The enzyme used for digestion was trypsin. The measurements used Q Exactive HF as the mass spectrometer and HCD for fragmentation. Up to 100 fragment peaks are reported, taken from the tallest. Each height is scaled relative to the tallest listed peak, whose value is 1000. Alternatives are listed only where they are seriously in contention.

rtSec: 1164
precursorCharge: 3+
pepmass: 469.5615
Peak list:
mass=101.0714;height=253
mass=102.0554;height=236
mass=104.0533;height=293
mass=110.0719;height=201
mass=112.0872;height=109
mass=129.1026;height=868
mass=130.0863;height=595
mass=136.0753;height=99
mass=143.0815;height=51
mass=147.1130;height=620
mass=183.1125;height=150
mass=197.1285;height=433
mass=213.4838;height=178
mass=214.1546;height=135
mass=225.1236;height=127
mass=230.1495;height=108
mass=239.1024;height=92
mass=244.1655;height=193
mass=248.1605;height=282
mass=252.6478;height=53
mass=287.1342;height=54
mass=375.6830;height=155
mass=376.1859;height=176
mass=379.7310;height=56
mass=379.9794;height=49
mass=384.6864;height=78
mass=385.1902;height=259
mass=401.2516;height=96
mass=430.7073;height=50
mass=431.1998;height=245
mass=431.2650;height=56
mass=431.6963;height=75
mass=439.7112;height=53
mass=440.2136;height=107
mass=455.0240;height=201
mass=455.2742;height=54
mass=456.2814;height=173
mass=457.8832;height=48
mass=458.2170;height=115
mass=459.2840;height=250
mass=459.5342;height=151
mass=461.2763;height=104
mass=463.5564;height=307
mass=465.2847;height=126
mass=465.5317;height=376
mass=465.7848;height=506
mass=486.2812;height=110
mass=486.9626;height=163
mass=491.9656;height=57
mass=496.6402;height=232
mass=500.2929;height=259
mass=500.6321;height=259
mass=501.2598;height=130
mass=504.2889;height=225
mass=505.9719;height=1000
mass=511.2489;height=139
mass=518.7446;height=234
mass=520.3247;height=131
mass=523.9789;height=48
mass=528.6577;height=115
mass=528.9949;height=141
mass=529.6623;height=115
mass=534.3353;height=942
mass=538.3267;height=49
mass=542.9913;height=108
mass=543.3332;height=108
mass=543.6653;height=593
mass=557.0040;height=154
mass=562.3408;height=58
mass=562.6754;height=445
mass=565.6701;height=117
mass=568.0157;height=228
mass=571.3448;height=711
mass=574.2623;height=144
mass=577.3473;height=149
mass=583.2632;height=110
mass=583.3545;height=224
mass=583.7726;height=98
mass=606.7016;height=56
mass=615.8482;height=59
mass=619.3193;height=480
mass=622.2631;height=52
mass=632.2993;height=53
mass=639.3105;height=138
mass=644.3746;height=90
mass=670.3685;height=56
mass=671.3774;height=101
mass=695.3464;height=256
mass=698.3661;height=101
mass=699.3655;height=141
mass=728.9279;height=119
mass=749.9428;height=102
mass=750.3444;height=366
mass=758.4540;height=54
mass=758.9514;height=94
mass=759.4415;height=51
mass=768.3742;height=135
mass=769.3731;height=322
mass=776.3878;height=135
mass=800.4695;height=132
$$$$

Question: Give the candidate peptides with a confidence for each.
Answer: QLESAQMDSNRK
Match confidence: near certain

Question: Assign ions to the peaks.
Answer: 147.1130 y1 +K; 504.2889 y4 +SNR; 252.6478 y4^2; 619.3193 y5 +D; 750.3444 y6 +M; 375.6830 y6^2; 439.7112 y7^2 +Q; 518.7446 y9^2 +SA; 583.2632 y10^2 +E; 458.2170 b4; 129.1026 y1-18; 130.0863 y1-17; 486.2812 y4-18; 430.7073 y7-18^2; 431.1998 y7-17^2; 574.2623 y10-18^2; 225.1236 b2-17; 440.2136 b4-18; 511.2489 b5-18; 639.3105 b6-18; 622.2631 b11-17^2; 101.0714 a1; 214.1546 a2; 463.5564 p-18^3; 287.1342 internal SAQ; 102.0554 immonium E; 104.0533 immonium M; 112.0872 immonium R-17